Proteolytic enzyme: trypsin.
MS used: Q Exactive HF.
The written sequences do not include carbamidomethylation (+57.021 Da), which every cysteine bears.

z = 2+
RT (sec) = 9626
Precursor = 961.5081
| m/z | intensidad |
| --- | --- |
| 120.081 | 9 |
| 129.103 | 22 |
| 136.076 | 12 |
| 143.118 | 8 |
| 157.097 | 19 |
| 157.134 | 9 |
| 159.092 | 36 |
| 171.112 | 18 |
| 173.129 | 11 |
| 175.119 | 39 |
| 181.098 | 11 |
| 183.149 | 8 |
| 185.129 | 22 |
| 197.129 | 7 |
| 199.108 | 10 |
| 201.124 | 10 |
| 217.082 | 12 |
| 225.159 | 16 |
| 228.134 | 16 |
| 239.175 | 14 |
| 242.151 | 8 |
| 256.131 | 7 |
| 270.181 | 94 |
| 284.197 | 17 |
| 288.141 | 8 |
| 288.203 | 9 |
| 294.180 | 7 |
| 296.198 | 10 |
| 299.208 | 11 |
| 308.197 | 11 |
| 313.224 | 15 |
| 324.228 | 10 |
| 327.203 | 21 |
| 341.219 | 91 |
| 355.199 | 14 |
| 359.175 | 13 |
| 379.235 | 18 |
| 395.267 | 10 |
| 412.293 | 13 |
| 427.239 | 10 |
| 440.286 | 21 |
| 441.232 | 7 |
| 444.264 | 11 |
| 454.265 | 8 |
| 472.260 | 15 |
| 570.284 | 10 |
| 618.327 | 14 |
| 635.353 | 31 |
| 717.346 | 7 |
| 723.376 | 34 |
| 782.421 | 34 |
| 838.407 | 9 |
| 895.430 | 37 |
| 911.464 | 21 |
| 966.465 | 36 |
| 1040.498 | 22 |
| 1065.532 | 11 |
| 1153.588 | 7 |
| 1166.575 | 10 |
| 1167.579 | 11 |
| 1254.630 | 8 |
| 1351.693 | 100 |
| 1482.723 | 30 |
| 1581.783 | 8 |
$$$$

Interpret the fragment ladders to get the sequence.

The precursor appears at m/z 961.5081 with charge 2+; its neutral mass is 1921.002 Da.

y ladder (C-terminus first), start = water + proton (19.018):
y1 175.119: +156.101 = R
y(n) 635.353: +460.234 = a gap that this step does not resolve
y(n) 782.421: +147.068 = F
y(n) 911.464: +129.043 = E
y(n) 1040.498: +129.034 = E
y(n) 1153.588: +113.090 = L/I
y(n) 1254.630: +101.042 = T
y(n) 1351.693: +97.063 = P
y(n) 1482.723: +131.030 = M
y(n) 1581.783: +99.060 = V
From the last y ion to the intact peptide (MH+): 340.23 = a gap that this step does not resolve

Start at 1.007 (a proton) and follow the b series from the N-terminus:
b(n) 157.097: +156.090 = possibly R, or G + V (order not shown)
b(n) 270.181: +113.084 = L/I
b(n) 341.219: +71.038 = A
b(n) 440.286: +99.067 = V

Combined: [gap 156.090]LAVMPTLEEF[gap 460.234]R. These steps give only the mass of each gap. L = Leu or Ile.

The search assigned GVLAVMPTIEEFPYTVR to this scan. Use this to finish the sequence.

GV weighs 156.090, for the gap of 156.090.
PYTV weighs 460.232, for the gap of 460.234.
The whole peptide comes to 1921.002 Da, against 1921.002 measured.

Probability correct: 99%
Assignments:
175.12 y1+
635.35 y5+
782.42 y6+
911.46 y7+
1040.50 y8+
1153.59 y9+
1254.63 y10+
1351.69 y11+
1482.72 y12+
1581.78 y13+
157.10 b2+
270.18 b3+
341.22 b4+
440.29 b5+
618.33 y5-NH3+
129.10 a2+
313.22 a4+
412.29 a5+
143.12 AV-CO internal
157.13 LA-CO internal
171.11 AV internal
173.13 TV-CO internal
181.10 PT-H2O internal
185.13 LA internal
199.11 PT internal
201.12 TV internal
284.20 VLA internal
441.23 PTIE internal
717.35 PTIEEF internal
120.08 imm F
136.08 imm Y